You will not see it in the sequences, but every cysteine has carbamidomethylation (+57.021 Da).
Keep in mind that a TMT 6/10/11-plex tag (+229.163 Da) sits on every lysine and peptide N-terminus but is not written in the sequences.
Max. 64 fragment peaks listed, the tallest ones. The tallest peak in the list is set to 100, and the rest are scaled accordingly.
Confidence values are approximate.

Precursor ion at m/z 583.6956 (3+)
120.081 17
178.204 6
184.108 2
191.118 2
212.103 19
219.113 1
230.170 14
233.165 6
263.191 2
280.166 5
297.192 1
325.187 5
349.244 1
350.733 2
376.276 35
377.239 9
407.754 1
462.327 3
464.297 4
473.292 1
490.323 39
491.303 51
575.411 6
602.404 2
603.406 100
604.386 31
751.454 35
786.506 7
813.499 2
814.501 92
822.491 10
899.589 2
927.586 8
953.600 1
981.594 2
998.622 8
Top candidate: FLIPNLAFIDK
Posterior probability: 0.99
Runners-up: none in contention
Modified residues: only the fixed ones; Molecular formula: C80[13C]8H139N15[15N]2O19; Calculated mass: 1748.0642 Da; Matched intensity: 94%; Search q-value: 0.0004; Protein: Protein NipSnap homolog 3B (Nipsnap3b, Q9CQE1); Protein's organism: Mus musculus
Peak assignments:
immonium F 120.081
int PN-CO 184.108
int AF-CO 191.118
int PN 212.103
int AF 219.113
whole tag 230.170
int IPN 325.187
a1 349.244
y1 376.276
b1 377.239
a2 462.327
y2-H2O 473.292
b2 490.323
y2 491.303
a3 575.411
b3 603.406
y3 604.386
y4 751.454
a5 786.506
b5 814.501
y5 822.491
a6 899.589
b6 927.586
b7-NH3 981.594
b7 998.622

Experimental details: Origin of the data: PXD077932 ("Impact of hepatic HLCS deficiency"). Sample from Mus musculus. Sample conditions: run type: fraction series; material: liver; genotype: Hlcs floxed; time: 24 h fasted; tmt mix: eGFP-injected control and iCre-injected Hlcs liver knockout; fraction: 23. Proteolytic enzyme: trypsin. Note that the data were acquired on Orbitrap Fusion Lumos with HCD fragmentation.